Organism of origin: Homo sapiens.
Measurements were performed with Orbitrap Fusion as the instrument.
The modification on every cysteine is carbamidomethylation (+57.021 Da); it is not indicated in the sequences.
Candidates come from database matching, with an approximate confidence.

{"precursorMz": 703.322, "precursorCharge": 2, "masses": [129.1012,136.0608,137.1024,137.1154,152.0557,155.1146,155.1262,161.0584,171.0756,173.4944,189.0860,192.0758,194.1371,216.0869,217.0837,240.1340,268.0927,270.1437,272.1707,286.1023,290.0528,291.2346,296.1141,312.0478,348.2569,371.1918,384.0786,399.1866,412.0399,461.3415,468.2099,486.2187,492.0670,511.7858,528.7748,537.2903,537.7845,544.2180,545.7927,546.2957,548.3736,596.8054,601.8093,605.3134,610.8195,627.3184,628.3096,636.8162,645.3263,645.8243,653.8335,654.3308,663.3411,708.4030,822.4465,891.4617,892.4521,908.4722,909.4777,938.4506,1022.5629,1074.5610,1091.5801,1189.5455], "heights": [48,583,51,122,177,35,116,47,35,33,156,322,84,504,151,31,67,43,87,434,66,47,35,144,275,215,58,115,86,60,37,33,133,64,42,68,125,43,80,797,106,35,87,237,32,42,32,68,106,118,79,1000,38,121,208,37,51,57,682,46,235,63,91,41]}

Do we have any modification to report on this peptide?
The answer is yes: phosphorylation on S3, a heavy SILAC label on K11 and a heavy SILAC label on K12.

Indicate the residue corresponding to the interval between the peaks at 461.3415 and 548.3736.
That is a gap of 87.0321, so it matches serine (S) (residue mass 87.0320).

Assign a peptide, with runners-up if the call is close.
SES(ph)LSNCSIGK(+8)K(+8)
Match confidence: 99%
Could also be: n/a

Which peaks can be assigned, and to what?
- precursor-H3PO4^2, 654.3308
- y10-H3PO4^2, 546.2957
- y8, 909.4777
- b3-H3PO4, 286.1023
- y3, 348.2569
- y9, 1022.5629
- y7, 822.4465
- a2, 189.0860
- b2, 217.0837
- y1-H2O, 137.1154
- y6, 708.4030
- y1, 155.1262
- b4-H3PO4, 399.1866
- y5, 548.3736
- y10-H3PO4, 1091.5801
- internal GK(+8), 194.1371
- y9^2, 511.7858
- y4, 461.3415
- b3, 384.0786
- y8-NH3, 892.4521
- y2, 291.2346
- y8-H2O, 891.4617
- b5-H3PO4, 486.2187
- y11-H3PO4^2, 610.8195

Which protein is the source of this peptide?
Ankyrin repeat and SAM domain-containing protein 1A (ANKS1A, Q92625), residues 645 to 656.

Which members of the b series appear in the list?
b2 and b3.

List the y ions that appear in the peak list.
y1, y2, y3, y4, y5, y6, y7, y8 and y9.